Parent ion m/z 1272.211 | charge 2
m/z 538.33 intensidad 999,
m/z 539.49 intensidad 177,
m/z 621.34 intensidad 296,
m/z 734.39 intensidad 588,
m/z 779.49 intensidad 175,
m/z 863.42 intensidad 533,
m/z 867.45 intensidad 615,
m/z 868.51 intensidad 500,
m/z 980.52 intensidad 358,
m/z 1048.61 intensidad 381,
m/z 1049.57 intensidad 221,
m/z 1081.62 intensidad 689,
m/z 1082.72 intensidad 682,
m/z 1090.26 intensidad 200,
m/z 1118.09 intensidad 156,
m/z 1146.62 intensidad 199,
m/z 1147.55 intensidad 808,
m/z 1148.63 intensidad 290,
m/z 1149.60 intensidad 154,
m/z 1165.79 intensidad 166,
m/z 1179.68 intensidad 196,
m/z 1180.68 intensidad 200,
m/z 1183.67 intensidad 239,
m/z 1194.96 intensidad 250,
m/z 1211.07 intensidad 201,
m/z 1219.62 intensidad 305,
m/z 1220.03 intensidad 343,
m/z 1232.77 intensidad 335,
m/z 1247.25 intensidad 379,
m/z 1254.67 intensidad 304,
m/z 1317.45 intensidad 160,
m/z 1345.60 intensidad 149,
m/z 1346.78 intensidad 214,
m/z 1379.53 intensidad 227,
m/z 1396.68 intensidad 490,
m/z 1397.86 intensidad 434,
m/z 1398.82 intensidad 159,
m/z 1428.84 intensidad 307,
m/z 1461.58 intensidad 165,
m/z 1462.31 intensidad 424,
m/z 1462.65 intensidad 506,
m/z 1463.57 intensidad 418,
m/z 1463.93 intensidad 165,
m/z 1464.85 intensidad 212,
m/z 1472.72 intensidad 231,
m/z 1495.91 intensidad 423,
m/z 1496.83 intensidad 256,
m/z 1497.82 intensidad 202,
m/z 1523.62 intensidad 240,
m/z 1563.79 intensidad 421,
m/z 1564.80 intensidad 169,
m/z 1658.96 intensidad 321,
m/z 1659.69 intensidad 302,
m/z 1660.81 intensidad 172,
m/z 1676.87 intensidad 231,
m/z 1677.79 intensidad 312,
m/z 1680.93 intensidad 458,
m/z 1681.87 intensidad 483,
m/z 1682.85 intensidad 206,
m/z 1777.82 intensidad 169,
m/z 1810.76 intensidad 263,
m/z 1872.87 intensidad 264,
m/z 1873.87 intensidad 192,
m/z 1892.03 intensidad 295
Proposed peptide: [+304.2071]-TSQIQ[+0.9840]GQVSEVTLTLDSK[+304.2071] [90%]; [+304.2071]-TSQIQGQ[+0.9840]VSEVTLTLDSK[+304.2071] [5%]
The fragments leave the site open.
Elemental formula: C97[13C]14H189N23[15N]4O39 | Calculated mass: 2542.3987 Da | Explained intensity: 52% | Bond coverage: 11 of 17
Fragment annotation (best match): {"538.33": "y2", "867.45": "y5", "980.52": "y6", "1081.62": "y7", "1180.68": "y8", "1396.68": "y10", "1495.91": "y11", "1680.93": "y13", "621.34": "b3", "734.39": "b4", "863.42": "b5", "1048.61": "b7", "1147.55": "b8", "1462.65": "b11", "1563.79": "b12", "1676.87": "b13", "1777.82": "b14", "1345.60": "b10-H2O", "539.49": "y2 M+1", "1049.57": "b7 M+1", "1148.63": "b8 M+1", "1397.86": "y10 M+1", "1463.57": "b11 M+1", "1496.83": "y11 M+1", "1564.80": "b12 M+1", "1681.87": "y13 M+1"}

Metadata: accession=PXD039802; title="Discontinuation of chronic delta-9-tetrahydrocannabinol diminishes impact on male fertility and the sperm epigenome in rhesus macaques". Sample organism: Macaca mulatta. Recorded for this sample: run type: fraction series; material: seminal fluid; mixed conditions: pre-THC, moderate THC, heavy THC and post-discontinuation samples plus pooled reference. The peptides result from digestion with trypsin. The instrument was Orbitrap Fusion. Fragment tolerance: 0.5 m/z.